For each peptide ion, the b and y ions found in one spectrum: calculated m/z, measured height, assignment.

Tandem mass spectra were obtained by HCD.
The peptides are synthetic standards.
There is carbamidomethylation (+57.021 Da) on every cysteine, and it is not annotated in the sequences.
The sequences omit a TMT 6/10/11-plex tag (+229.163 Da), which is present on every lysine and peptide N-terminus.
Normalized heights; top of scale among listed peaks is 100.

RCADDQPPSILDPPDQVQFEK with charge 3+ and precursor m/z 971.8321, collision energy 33
366.687	3	b4^2
376.276	28	y1
424.200	14	b5^2
488.229	11	b6^2
505.318	8	y2
536.756	14	b7^2
585.282	3	b8^2
610.330	6	y8^2
628.798	19	b9^2
652.387	11	y3
658.856	81	y9^2
685.340	17	b10^2
732.366	8	b4
741.882	8	b11^2
780.445	14	y4
799.396	100	b12^2
847.393	33	b5
847.922	3	b13^2
879.514	8	y5
953.962	3	b15^2
975.452	17	b6
1007.572	8	y6
1122.599	3	y7
1219.652	11	y8
1316.705	33	y9
1431.732	3	y10
1597.784	11	b12

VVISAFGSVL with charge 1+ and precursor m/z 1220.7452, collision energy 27
329.239	34	b1
428.307	62	b2
522.292	3	y5
541.391	99	b3
593.329	1	y6
628.423	64	b4
680.361	2	y7
699.460	96	b5
793.445	3	y8
846.529	100	b6
892.514	3	y9
903.550	47	b7
990.582	84	b8
1089.651	88	b9

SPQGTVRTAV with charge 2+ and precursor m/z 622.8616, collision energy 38
118.086	3	y1
189.123	7	y2
290.171	3	y3
317.202	100	b1
446.272	5	y4
464.764	12	y9^2
478.280	38	b7^2
528.804	10	b8^2
542.314	16	b3
545.341	5	y5
564.322	17	b9^2
599.335	11	b4
646.388	3	y6
700.383	28	b5
703.410	14	y7
799.451	13	b6
831.468	6	y8
928.521	71	y9

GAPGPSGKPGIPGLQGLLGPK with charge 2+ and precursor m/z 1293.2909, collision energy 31
358.229	22	b2
473.328	33	y2
530.350	56	y3
643.434	22	y4
813.540	11	y6
972.078	11	b17^2
1028.620	22	b18^2
1057.130	11	b19^2
1110.667	67	b8
1114.680	100	y19^2
1208.756	100	y10
1377.825	56	b11
1475.915	44	y13

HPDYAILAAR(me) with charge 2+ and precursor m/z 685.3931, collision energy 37
189.135	71	y1
260.172	4	y2
331.209	5	y3
367.229	95	b1
407.208	27	b5^2
444.293	5	y4
463.750	9	b6^2
557.377	3	y5
579.309	21	b3
628.414	5	y6
742.372	5	b4
791.477	49	y7
813.409	21	b5
906.504	6	y8
926.493	13	b6
1003.557	100	y9
1039.577	3	b7
1110.615	4	b8

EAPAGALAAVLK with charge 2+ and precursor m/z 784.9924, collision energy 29
359.213	46	b1
376.276	60	y1
430.250	100	b2
489.360	35	y2
588.428	17	y3
598.340	10	b4
605.890	17	y11^2
655.361	6	b5
659.465	20	y4
726.398	10	b6
730.502	24	y5
839.482	25	b7
843.586	16	y6
914.624	7	y7
971.645	10	y8
981.557	10	b9
1080.625	30	b10
1139.735	96	y10
1193.709	29	b11
1210.772	28	y11

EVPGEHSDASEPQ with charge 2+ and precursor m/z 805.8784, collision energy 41
147.076	44	y1
244.129	100	y2
359.213	39	b1
439.732	32	b6^2
458.281	48	b2
483.248	13	b7^2
540.762	54	b8^2
555.334	3	b3
576.280	11	b9^2
612.355	9	b4
619.796	3	b10^2
741.398	39	b5
878.457	4	b6
1080.516	4	b8
1151.553	1	b9